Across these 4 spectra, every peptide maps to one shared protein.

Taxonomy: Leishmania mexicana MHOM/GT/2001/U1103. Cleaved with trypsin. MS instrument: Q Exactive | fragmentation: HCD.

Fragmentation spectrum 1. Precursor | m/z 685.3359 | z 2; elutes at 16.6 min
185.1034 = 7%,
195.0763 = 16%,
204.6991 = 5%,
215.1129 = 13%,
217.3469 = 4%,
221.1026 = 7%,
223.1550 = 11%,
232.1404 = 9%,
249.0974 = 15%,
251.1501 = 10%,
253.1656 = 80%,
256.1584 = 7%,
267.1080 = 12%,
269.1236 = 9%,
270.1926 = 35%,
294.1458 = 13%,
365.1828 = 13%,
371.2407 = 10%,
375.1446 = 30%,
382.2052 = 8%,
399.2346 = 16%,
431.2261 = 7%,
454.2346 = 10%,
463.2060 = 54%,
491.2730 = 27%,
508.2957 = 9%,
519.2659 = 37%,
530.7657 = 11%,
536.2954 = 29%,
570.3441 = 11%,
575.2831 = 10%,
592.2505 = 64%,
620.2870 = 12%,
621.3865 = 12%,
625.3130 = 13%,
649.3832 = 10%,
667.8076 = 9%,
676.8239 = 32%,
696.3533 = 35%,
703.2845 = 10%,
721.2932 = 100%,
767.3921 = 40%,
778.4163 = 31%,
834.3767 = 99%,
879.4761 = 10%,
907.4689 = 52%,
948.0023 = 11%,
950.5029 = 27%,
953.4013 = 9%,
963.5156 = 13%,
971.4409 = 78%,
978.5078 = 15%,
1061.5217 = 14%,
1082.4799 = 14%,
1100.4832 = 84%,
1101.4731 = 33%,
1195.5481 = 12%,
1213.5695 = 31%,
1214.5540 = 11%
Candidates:
1. LREHIEEAC(cam)GR: 0.99
Peaks accounted for:
232.1404: y2
463.2060: y4
592.2505: y5
721.2932: y6
834.3767: y7
971.4409: y8
1100.4832: y9
270.1926: b2
399.2346: b3
536.2954: b4
649.3832: b5
778.4163: b6
907.4689: b7
454.2346: b7²⁺
978.5078: b8
1195.5481: b10
215.1129: y2-NH3
375.1446: y3-NH3
703.2845: y6-H2O
1082.4799: y9-H2O
620.2870: y10-NH3²⁺
253.1656: b2-NH3
382.2052: b3-NH3
519.2659: b4-NH3
371.2407: a3
508.2957: a4
621.3865: a5
950.5029: a8
676.8239: parent-NH3²⁺
223.1550: int HI-CO
249.0974: int EH-H2O
251.1501: int HI
267.1080: int EH

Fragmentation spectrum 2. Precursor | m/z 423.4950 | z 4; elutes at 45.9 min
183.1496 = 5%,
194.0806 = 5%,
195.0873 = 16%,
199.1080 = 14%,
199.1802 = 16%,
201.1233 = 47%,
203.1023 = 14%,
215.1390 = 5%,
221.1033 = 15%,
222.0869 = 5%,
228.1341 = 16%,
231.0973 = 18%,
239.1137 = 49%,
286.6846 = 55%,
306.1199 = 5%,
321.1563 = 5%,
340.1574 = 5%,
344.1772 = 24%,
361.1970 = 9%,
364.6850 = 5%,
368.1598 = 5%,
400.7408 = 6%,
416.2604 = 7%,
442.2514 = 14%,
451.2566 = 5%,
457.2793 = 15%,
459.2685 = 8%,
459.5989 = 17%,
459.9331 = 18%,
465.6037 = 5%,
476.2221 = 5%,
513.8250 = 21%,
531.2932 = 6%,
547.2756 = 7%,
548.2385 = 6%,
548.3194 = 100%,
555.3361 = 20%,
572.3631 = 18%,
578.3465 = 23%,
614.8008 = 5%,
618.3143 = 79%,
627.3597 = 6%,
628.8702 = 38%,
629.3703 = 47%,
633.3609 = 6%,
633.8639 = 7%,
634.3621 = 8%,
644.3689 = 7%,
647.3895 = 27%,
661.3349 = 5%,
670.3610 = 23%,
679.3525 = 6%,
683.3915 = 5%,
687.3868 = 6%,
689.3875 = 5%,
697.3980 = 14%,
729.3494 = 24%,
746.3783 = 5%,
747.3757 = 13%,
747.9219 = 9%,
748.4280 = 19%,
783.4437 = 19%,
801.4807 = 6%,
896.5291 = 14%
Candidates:
1. VPTHTELLLDLQRR: 0.99
Peaks accounted for:
572.3631: y4
286.6846: y4²⁺
687.3868: y5
400.7408: y6²⁺
457.2793: y7²⁺
513.8250: y8²⁺
578.3465: y9²⁺
628.8702: y10²⁺
697.3980: y11²⁺
747.9219: y12²⁺
531.2932: y13³⁺
442.2514: y3-NH3
555.3361: y4-NH3
670.3610: y5-NH3
783.4437: y6-NH3
896.5291: y7-NH3
629.3703: y10²⁺ 13C

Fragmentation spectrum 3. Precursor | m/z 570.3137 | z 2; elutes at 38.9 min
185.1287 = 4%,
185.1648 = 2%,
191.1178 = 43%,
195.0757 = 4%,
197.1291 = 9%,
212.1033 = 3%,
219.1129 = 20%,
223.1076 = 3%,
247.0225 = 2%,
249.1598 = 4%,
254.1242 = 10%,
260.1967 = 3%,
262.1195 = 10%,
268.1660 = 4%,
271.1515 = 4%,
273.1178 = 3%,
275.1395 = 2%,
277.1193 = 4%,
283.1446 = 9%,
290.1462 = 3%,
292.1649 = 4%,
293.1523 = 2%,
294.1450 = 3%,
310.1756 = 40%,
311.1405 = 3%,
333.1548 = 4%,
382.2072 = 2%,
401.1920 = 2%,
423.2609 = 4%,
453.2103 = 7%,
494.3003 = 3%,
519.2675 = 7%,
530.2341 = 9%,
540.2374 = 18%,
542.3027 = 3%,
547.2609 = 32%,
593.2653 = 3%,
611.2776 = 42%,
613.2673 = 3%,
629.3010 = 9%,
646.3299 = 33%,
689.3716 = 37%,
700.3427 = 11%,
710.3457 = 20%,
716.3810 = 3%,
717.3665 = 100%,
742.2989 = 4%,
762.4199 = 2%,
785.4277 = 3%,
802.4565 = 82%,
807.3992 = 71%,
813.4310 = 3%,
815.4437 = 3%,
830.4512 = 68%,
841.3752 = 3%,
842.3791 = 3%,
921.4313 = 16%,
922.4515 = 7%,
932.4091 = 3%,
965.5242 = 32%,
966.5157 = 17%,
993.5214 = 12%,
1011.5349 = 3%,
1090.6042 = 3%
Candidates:
1. NRFEVALYK: 0.99
Peaks accounted for:
310.1756: y2
423.2609: y3
494.3003: y4
271.1515: b2
547.2609: b4
646.3299: b5
717.3665: b6
830.4512: b7
993.5214: b8
292.1649: y2-H2O
293.1523: y2-NH3
254.1242: b2-NH3
401.1920: b3-NH3
530.2341: b4-NH3
629.3010: b5-NH3
700.3427: b6-NH3
813.4310: b7-NH3
519.2675: a4
689.3716: a6
802.4565: a7
965.5242: a8
Likely also present: AFNPVASYDR, 2+, precursor 570.28. Ions: b2 219.1129, y2 290.1462, b3 333.1548, y3 453.2103, y4 540.2374, y5 611.2776, y6 710.3457, y7 807.3992

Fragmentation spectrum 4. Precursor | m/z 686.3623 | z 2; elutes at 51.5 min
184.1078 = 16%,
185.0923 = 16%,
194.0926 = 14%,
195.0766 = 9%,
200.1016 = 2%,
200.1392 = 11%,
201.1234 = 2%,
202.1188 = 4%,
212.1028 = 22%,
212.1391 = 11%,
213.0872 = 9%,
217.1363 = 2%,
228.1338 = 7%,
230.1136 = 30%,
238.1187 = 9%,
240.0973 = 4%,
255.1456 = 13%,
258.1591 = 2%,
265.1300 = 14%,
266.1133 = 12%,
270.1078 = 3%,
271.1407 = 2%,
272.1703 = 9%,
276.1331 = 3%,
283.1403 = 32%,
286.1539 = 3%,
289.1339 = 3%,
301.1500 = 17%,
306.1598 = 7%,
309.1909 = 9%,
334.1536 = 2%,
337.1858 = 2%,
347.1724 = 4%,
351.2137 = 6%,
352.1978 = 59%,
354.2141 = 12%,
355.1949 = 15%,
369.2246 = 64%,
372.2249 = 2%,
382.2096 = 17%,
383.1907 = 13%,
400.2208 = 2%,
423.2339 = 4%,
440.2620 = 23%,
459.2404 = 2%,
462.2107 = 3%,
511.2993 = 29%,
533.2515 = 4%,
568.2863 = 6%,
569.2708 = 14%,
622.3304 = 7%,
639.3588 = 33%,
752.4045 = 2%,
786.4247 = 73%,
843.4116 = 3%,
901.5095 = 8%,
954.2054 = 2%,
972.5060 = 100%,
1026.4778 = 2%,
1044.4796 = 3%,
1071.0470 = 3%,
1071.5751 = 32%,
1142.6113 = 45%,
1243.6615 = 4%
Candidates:
1. QTAVWFQAAPPR: 0.99
Peaks accounted for:
272.1703: y2
369.2246: y3
440.2620: y4
511.2993: y5
639.3588: y6
786.4247: y7
972.5060: y8
1071.5751: y9
1142.6113: y10
1243.6615: y11
622.3304: y11²⁺
230.1136: b2
301.1500: b3
400.2208: b4
255.1456: y2-NH3
351.2137: y3-H2O
352.1978: y3-NH3
423.2339: y4-NH3
212.1028: b2-H2O
213.0872: b2-NH3
283.1403: b3-H2O
382.2096: b4-H2O
383.1907: b4-NH3
568.2863: b5-H2O
569.2708: b5-NH3
843.4116: b7-H2O
202.1188: a2
372.2249: a4
200.1016: int QA
258.1591: int VW-CO
271.1407: int QAA
276.1331: int FQ
286.1539: int VW
306.1598: int WF-CO
334.1536: int WF
337.1858: int AAPP
347.1724: int FQA
462.2107: int WFQ
533.2515: int WFQA

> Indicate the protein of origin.
Uncharacterized protein (LMXM_31_1910, E9B2W9).

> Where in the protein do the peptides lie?
VPTHTELLLDLQRR (19-32), NRFEVALYK (74-82), QTAVWFQAAPPR (84-95), LREHIEEACGR (134-144).

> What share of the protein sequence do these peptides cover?
They cover 46 of 734 residues (6%).